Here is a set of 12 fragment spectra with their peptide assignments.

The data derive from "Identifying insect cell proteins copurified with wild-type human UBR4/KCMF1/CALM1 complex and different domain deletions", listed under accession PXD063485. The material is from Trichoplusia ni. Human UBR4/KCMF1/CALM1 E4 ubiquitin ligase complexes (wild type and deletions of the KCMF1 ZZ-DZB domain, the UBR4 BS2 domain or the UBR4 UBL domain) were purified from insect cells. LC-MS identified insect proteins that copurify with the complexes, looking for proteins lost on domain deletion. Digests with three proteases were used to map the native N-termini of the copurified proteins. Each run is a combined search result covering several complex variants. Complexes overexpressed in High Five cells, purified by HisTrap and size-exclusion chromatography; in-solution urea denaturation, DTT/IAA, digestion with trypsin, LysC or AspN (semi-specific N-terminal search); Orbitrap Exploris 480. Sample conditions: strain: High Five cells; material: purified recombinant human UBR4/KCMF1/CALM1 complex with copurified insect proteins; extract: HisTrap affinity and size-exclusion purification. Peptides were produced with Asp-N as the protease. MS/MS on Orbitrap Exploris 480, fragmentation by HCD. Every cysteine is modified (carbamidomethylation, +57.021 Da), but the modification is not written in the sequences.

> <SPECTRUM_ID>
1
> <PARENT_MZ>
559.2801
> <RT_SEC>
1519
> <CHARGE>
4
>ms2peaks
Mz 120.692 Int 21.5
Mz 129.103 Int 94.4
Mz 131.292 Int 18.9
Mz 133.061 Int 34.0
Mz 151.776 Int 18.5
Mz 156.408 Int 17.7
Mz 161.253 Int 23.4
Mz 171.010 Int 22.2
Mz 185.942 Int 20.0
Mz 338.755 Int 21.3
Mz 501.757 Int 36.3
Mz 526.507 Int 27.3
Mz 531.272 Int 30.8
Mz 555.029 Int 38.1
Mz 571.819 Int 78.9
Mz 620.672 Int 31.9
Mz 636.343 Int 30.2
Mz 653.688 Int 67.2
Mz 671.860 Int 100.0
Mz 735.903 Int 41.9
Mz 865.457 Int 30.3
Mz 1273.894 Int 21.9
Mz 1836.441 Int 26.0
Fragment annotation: 571.819 y9^2+; 636.343 y10^2+; 671.860 y11^2+; 735.903 y12^2+; 865.457 y14^2+; 653.688 y16^3+; 555.029 precursor-NH3^4+
Likeliest peptide: DCTKCVKAEPERTNERKL [0.90]
Molecular formula: C90H156N30O32S2
Share of listed intensity explained: 45%
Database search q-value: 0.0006
Source protein: Zinc finger protein 420-like isoform X1 (LOC113491860, A0A7E5V999)
Protein's organism: Trichoplusia ni

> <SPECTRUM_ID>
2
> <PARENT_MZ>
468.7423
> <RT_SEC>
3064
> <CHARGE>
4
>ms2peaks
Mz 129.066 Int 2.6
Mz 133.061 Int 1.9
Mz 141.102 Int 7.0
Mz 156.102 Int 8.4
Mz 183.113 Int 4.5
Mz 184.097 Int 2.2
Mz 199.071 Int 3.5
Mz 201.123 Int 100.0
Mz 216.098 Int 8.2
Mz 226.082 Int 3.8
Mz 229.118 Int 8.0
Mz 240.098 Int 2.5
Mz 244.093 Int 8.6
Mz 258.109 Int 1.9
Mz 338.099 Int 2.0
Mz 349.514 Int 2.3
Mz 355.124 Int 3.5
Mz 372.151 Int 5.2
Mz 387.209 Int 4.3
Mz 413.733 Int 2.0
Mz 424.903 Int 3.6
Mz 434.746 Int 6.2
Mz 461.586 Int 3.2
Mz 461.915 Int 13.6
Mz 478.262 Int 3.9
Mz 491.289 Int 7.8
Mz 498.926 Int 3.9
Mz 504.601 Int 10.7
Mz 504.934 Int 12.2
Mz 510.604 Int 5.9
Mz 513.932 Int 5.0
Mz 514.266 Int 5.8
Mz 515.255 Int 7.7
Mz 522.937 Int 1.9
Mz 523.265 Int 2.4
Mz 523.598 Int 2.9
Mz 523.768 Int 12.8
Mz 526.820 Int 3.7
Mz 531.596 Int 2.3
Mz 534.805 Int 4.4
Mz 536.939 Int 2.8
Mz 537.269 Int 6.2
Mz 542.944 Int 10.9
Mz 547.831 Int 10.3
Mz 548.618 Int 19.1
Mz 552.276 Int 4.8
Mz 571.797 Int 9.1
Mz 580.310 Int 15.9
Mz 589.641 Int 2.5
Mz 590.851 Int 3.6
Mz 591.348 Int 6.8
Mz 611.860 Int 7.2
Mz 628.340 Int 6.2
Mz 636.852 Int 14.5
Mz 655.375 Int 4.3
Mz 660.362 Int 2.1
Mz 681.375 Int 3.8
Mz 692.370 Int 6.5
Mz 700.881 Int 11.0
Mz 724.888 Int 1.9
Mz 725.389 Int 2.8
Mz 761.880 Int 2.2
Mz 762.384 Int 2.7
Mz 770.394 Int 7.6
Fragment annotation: 523.768 y9^2+; 349.514 y9^3+; 580.310 y10^2+; 387.209 y10^3+; 636.852 y11^2+; 424.903 y11^3+; 700.881 y12^2+; 510.604 y13^3+; 548.618 y14^3+; 229.118 b2; 515.255 y9-NH3^2+; 571.797 y10-NH3^2+; 628.340 y11-NH3^2+; 692.370 y12-NH3^2+; 201.123 a2; 129.066 GA internal; 216.098 SGA internal; 226.082 NE-H2O internal; 240.098 EQ-H2O internal; 244.093 NE internal; 258.109 EQ internal; 372.151 NEQ internal
Likeliest peptide: DINEQLLSSGARRPRC [0.90]
Molecular formula: C75H130N28O26S
Share of listed intensity explained: 56%
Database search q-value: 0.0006

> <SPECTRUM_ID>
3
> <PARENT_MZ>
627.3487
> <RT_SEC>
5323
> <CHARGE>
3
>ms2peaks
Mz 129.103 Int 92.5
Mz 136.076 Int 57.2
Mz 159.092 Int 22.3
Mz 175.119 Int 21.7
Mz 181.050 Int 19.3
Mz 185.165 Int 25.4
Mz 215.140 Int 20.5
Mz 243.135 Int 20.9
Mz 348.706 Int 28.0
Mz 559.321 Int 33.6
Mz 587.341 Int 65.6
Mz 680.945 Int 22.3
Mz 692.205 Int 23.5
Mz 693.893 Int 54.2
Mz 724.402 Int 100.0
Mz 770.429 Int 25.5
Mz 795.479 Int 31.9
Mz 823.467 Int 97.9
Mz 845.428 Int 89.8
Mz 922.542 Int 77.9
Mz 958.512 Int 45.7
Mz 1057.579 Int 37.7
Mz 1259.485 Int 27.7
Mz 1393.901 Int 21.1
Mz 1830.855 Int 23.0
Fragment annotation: 587.341 y5; 845.428 y7; 958.512 y8; 1057.579 y9; 724.402 b6; 823.467 b7; 922.542 b8; 129.103 y1-H2O; 795.479 a7; 215.140 TI internal; 243.135 IE internal
Likeliest peptide: DLREPIVVIEEPETIK [0.90]
Molecular formula: C84H142N20O28
Share of listed intensity explained: 63%
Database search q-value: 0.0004
Source protein: Regulatory protein zeste (LOC113495477, A0A7E5VP46)
Protein's organism: Trichoplusia ni

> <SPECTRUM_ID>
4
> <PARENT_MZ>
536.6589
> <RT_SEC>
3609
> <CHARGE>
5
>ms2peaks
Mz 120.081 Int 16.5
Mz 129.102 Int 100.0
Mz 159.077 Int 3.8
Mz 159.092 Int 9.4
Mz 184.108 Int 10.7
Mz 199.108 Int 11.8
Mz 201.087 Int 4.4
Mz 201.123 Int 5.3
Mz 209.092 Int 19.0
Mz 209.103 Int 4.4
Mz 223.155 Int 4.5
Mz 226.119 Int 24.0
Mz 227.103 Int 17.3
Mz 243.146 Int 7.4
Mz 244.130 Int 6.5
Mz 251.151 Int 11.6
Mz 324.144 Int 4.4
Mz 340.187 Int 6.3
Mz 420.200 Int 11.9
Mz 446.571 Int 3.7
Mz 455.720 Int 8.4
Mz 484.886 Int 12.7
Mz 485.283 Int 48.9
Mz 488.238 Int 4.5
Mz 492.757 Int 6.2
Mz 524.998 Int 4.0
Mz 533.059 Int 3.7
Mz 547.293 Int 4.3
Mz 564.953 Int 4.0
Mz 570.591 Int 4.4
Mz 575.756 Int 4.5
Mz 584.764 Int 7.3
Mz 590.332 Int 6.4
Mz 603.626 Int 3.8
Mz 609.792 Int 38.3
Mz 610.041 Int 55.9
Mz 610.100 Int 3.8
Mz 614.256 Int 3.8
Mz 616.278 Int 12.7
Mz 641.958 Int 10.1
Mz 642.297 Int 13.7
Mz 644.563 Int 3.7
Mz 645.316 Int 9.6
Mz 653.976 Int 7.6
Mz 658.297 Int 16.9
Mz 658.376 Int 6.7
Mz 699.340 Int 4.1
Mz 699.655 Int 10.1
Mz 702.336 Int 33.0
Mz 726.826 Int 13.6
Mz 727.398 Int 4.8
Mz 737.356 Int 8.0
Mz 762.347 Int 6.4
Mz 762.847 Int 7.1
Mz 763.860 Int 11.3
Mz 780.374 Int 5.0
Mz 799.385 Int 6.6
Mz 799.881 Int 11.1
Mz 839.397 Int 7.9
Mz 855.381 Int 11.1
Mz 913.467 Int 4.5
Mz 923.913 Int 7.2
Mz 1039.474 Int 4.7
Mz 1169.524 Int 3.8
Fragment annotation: 485.283 y5; 243.146 y5^2+; 645.316 y6; 702.336 y7; 839.397 y8; 420.200 y8^2+; 455.720 y9^2+; 1039.474 y10; 584.764 y11^2+; 658.297 y12^2+; 726.826 y13^2+; 484.886 y13^3+; 762.347 y14^2+; 855.381 y15^2+; 570.591 y15^3+; 923.913 y16^2+; 616.278 y16^3+; 653.976 y17^3+; 699.655 y18^3+; 737.356 y19^3+; 780.374 y20^3+; 244.130 b2; 575.756 y11-H2O^2+; 226.119 b2-H2O; 227.103 b2-NH3; 533.059 precursor-H2O^5+; 201.087 EA internal; 209.103 AH internal; 223.155 LH-CO internal; 251.151 LH internal; 324.144 HW internal; 340.187 PEL internal; 590.332 PELHL internal; 120.081 immonium F; 159.092 immonium W; 762.847 y14^2+ isotope
Likeliest peptide: DKPELHLHWAHFEEAHGCPARAA [0.99]
Molecular formula: C119H171N37O33S
Share of listed intensity explained: 51%
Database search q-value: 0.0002
Source protein: Pre-mRNA-processing factor 39 isoform X1 (LOC113504863, A0A7E5WSK8)
Protein's organism: Trichoplusia ni

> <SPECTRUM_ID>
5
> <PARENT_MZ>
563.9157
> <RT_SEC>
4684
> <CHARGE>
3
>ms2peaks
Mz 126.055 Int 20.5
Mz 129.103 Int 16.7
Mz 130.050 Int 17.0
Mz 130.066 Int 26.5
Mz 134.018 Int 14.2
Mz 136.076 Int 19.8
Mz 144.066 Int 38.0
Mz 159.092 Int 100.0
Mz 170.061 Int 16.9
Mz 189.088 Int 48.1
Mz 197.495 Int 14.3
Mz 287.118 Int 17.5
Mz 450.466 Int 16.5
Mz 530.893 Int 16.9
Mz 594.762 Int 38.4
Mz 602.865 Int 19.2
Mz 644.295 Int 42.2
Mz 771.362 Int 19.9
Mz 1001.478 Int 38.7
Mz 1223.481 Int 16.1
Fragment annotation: 287.118 y2; 594.762 y9^2+; 644.295 y10^2+; 189.088 a2; 159.092 immonium W
Likeliest peptide: DTWVEENRLEMHM [0.90]
Molecular formula: C71H108N20O24S2
Share of listed intensity explained: 44%
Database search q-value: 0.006
Source protein: Protein SEC13 homolog (LOC113505023, A0A7E5WRE9)
Protein's organism: Trichoplusia ni

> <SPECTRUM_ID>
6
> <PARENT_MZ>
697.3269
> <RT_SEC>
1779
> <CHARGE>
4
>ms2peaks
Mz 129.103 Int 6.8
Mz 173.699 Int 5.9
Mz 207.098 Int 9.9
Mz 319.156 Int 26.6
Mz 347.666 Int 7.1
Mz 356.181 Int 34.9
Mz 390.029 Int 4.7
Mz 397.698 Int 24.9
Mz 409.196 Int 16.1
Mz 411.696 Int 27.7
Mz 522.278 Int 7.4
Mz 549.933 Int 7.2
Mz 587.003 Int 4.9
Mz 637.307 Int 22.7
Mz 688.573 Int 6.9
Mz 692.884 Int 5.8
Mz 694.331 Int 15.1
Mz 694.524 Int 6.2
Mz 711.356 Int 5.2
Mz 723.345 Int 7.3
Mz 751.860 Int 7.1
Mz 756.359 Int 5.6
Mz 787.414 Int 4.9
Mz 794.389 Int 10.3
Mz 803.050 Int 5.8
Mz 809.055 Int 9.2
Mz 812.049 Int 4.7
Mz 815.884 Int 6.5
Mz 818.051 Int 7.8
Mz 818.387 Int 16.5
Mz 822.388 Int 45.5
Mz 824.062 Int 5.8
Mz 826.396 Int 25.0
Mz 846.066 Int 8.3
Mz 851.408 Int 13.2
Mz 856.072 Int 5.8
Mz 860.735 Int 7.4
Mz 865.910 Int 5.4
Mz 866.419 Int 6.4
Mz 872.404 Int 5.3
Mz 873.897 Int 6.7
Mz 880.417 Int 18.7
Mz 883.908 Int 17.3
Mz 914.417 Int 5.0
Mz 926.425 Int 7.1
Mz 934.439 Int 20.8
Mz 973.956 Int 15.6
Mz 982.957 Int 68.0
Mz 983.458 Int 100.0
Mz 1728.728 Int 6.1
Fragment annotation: 207.098 y2; 826.396 y15^2+; 883.908 y16^2+; 934.439 y17^2+; 982.957 y18^2+; 409.196 b3; 522.278 b4; 637.307 b5; 319.156 b5^2+; 694.331 b6; 347.666 b6^2+; 822.388 b7; 411.696 b7^2+; 756.359 b20^3+; 818.051 b22^3+; 860.735 b23^3+; 973.956 y18-H2O^2+; 794.389 a7; 818.387 b22^3+ isotope; 983.458 y18^2+ isotope
Likeliest peptide: DRHIDGQPTDSGSRPYRQAEGQQTS [0.90]
Molecular formula: C112H176N40O44
Share of listed intensity explained: 65%
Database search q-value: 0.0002
Source protein: Protein transport protein sec16 (LOC113494061, A0A7E5VI51)
Protein's organism: Trichoplusia ni

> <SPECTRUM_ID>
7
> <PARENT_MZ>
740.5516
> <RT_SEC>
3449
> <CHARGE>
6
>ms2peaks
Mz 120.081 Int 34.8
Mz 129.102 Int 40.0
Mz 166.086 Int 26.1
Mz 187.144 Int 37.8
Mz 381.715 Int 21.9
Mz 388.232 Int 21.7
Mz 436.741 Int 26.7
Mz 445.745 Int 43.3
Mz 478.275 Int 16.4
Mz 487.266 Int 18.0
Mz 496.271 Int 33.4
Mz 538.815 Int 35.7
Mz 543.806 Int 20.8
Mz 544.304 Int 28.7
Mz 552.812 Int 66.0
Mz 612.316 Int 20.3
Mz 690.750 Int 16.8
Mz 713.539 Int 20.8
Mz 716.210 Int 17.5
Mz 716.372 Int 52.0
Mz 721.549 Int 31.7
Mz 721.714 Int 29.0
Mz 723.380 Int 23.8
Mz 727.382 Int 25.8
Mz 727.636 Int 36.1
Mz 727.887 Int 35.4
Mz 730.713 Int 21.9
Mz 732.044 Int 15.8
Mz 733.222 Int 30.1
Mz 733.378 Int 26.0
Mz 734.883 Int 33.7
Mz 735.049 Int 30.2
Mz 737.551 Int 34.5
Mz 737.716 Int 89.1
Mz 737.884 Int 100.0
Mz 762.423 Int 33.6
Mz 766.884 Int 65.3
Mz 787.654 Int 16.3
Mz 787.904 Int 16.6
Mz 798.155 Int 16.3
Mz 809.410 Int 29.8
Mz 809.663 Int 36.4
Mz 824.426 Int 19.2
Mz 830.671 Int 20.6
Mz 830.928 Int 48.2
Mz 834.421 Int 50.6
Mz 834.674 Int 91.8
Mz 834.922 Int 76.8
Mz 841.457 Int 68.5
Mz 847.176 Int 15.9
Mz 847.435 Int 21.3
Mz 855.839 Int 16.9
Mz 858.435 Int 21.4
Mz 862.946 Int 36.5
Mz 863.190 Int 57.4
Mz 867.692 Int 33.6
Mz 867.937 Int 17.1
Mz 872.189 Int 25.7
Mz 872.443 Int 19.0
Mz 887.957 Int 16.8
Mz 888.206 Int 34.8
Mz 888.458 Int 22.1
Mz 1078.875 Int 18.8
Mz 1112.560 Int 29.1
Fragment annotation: 166.086 y1; 612.316 y5; 841.457 y7; 766.884 y14^2+; 830.928 y15^2+; 762.423 b6; 381.715 b6^2+; 445.745 b7^2+; 496.271 b8^2+; 552.812 b9^2+; 824.426 y7-NH3; 436.741 b7-H2O^2+; 487.266 b8-H2O^2+; 543.806 b9-H2O^2+; 544.304 b9-NH3^2+; 737.551 precursor-H2O^6+; 737.716 precursor-NH3^6+; 888.458 precursor^5+; 120.081 immonium F; 737.884 precursor-NH3^6+ isotope
Likeliest peptide: DKRFSKQTITSETIERKSVMTSSHKSESSSTITKKFGNF [0.90]
Molecular formula: C190H313N55O65S
Share of listed intensity explained: 38%
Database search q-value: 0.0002
Source protein: Talin-1 isoform X1 (LOC113499982, A0A7E5W6Y1)
Protein's organism: Trichoplusia ni

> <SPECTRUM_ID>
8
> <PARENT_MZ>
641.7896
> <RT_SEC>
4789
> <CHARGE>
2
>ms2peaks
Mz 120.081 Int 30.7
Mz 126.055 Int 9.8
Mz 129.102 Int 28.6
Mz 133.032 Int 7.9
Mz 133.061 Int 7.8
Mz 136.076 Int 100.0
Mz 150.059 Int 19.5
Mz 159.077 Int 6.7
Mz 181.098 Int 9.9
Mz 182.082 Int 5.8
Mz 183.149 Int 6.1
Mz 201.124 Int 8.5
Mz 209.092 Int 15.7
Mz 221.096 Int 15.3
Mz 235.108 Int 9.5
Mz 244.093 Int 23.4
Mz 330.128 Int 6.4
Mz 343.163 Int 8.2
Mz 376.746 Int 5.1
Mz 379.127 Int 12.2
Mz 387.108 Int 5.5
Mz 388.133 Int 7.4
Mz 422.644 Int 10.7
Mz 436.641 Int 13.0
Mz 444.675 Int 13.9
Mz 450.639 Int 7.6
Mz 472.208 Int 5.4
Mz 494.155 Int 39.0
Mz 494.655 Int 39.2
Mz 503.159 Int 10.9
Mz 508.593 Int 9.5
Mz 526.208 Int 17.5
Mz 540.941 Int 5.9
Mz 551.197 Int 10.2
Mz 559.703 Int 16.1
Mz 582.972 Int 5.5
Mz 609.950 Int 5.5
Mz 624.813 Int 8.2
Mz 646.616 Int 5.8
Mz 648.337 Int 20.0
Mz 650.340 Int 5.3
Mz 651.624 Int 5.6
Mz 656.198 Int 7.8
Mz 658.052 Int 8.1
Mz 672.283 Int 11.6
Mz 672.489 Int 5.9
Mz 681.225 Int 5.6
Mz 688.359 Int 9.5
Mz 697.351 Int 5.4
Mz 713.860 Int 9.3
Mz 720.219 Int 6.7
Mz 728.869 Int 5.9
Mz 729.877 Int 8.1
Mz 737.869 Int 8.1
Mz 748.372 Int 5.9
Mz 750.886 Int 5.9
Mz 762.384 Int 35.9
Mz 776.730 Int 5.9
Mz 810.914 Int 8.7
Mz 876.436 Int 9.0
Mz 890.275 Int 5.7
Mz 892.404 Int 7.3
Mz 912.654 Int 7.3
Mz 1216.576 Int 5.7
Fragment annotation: 150.059 y1; 221.096 y2; 244.093 b2; 343.163 b3; 472.208 b4; 672.283 b6; 330.128 EAE internal; 136.076 immonium Y
Likeliest peptide: DQVEAELNYAM [0.90]
Molecular formula: C54H83N13O21S
Share of listed intensity explained: 24%
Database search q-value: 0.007
Source protein: Eukaryotic translation initiation factor 3 subunit F (LOC113506587, A0A7E5WWK3)
Protein's organism: Trichoplusia ni

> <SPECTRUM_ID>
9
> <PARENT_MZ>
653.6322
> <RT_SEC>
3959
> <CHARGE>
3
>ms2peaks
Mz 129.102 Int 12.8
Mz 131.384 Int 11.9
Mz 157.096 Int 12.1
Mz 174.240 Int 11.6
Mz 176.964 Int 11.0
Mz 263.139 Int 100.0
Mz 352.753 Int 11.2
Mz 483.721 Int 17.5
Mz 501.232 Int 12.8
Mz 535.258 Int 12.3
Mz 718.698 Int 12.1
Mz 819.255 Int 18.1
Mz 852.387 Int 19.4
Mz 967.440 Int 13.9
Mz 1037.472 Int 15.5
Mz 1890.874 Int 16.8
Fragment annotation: 263.139 y2; 535.258 y5; 852.387 b9; 483.721 b10^2+; 1037.472 b11; 129.102 GV-CO internal; 157.096 GV internal
Likeliest peptide: DGSSPHSLANASGSGVANSPF [0.90]
Molecular formula: C81H123N25O32
Share of listed intensity explained: 61%
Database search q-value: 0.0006
Source protein: Cyclin-T-like (LOC113504303, A0A7E5WQB7)
Protein's organism: Trichoplusia ni

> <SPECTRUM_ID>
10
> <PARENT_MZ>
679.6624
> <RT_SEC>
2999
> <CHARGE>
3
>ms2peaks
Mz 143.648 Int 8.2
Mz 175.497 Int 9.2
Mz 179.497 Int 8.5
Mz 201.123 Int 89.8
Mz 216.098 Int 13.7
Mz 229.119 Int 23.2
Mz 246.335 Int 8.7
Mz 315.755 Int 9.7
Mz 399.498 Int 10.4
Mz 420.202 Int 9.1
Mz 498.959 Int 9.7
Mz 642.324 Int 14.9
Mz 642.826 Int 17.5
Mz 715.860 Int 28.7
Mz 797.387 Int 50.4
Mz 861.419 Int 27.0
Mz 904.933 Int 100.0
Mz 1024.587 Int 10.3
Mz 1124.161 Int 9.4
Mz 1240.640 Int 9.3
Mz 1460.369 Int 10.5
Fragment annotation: 642.324 y12^2+; 715.860 y13^2+; 797.387 y14^2+; 861.419 y15^2+; 904.933 y16^2+; 229.119 b2; 201.123 a2; 216.098 SQ internal; 642.826 y12^2+ isotope
Likeliest peptide: DISQYFGCGRTGRHKPSA [0.90]
Molecular formula: C86H133N29O27S
Share of listed intensity explained: 76%
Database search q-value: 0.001
Source protein: Golgi-specific brefeldin A-resistance guanine nucleotide exchange factor 1 (LOC113503891, A0A7E5WNB1)
Protein's organism: Trichoplusia ni

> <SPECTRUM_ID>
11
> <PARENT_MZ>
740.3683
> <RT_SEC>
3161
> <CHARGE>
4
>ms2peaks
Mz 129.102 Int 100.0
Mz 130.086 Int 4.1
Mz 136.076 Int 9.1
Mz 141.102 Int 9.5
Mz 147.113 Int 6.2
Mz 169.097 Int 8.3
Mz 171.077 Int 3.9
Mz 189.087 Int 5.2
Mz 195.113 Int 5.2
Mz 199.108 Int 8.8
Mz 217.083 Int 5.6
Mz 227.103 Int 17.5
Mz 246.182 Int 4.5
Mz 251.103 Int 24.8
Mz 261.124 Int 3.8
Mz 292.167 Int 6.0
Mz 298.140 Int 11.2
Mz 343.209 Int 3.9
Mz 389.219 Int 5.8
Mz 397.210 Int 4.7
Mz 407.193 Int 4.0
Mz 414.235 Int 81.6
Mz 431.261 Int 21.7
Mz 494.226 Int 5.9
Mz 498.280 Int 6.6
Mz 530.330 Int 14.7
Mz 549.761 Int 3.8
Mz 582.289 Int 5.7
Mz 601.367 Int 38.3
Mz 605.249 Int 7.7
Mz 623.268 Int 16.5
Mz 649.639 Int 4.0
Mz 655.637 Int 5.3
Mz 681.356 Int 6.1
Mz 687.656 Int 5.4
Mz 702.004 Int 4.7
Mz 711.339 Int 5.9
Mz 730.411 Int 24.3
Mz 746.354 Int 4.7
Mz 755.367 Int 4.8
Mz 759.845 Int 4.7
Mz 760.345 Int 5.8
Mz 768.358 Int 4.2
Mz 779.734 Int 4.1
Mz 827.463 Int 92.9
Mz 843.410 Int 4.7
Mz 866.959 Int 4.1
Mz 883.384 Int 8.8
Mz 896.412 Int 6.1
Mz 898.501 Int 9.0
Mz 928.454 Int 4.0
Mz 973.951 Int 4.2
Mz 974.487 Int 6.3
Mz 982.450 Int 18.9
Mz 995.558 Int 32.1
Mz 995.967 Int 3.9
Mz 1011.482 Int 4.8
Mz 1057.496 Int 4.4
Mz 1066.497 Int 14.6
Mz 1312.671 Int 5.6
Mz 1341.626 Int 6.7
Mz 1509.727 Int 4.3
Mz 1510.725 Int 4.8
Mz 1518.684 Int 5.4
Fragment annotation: 147.113 y1; 246.182 y2; 431.261 y4; 530.330 y5; 601.367 y6; 730.411 y7; 827.463 y8; 414.235 y8^2+; 898.501 y9; 995.558 y10; 498.280 y10^2+; 1312.671 y13; 974.487 y19^2+; 407.193 b3; 494.226 b4; 623.268 b5; 883.384 b7; 1011.482 b8; 549.761 b9^2+; 1518.684 b13; 759.845 b13^2+; 982.450 b17^2+; 687.656 b18^3+; 1066.497 b19^2+; 711.339 b19^3+; 843.410 b23^3+; 129.102 y1-H2O; 130.086 y1-NH3; 1057.496 b19-H2O^2+; 251.103 a2; 141.102 PA-CO internal; 169.097 PA internal; 171.077 ST-H2O internal; 189.087 ST internal; 199.108 EP-CO internal; 217.083 SE internal; 227.103 EP internal; 261.124 PY internal; 292.167 YK internal; 298.140 EPA internal; 389.219 PYK internal; 397.210 PEAV internal; 582.289 PEAVGQ internal; 136.076 immonium Y; 760.345 b13^2+ isotope
Likeliest peptide: DYKSEPYKSESGFKSTEPAPEAVGQVK [0.99]
Molecular formula: C131H200N32O46
Share of listed intensity explained: 88%
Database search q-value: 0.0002
Source protein: Cyclin-dependent kinase 12 (LOC113492083, A0A7E5VA88)
Protein's organism: Trichoplusia ni

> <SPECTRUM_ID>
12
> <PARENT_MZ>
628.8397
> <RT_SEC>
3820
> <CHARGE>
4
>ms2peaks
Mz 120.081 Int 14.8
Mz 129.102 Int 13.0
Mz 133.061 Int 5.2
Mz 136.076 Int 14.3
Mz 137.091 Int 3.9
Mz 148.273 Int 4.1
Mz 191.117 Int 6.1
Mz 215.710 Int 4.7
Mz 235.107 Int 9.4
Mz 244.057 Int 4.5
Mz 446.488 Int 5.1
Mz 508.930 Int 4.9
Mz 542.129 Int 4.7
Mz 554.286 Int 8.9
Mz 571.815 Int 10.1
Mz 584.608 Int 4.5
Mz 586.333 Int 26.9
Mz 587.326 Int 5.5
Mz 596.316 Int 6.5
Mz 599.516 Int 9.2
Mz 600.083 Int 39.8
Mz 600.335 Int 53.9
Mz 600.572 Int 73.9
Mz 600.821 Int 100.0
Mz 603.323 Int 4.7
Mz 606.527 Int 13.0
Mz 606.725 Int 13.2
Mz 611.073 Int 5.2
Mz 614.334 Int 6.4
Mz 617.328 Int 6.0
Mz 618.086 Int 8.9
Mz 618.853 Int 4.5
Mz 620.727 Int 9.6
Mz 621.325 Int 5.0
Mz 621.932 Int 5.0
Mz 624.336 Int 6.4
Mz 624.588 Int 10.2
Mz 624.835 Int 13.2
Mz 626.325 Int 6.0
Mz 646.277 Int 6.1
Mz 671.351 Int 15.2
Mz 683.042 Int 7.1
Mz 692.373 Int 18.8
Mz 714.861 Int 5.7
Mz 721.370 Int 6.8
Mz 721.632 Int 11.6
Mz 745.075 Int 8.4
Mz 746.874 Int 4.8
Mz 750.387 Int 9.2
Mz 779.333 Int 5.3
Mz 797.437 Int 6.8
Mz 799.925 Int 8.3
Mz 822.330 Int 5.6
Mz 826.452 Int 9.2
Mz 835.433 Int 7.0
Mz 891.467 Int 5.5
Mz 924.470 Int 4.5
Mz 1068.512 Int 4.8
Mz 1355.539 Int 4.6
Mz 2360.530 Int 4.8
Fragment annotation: 586.333 y11^2+; 692.373 y13^2+; 797.437 y15^2+; 600.083 y22^4+; 671.351 b12^2+; 750.387 b14^2+; 799.925 b15^2+; 835.433 b16^2+; 826.452 y7-NH3; 235.107 a2; 624.336 precursor-H2O^4+; 624.588 precursor-NH3^4+; 120.081 immonium F; 600.335 y22^4+ isotope; 624.835 precursor-NH3^4+ isotope
Likeliest peptide: DFSVGRRTPLPDASVAPQSRSRL [0.90]
Molecular formula: C107H178N36O34
Share of listed intensity explained: 35%
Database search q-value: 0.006
Source protein: Chromodomain-helicase-DNA-binding protein 7 (LOC113501251, A0A7E5WBN9)
Protein's organism: Trichoplusia ni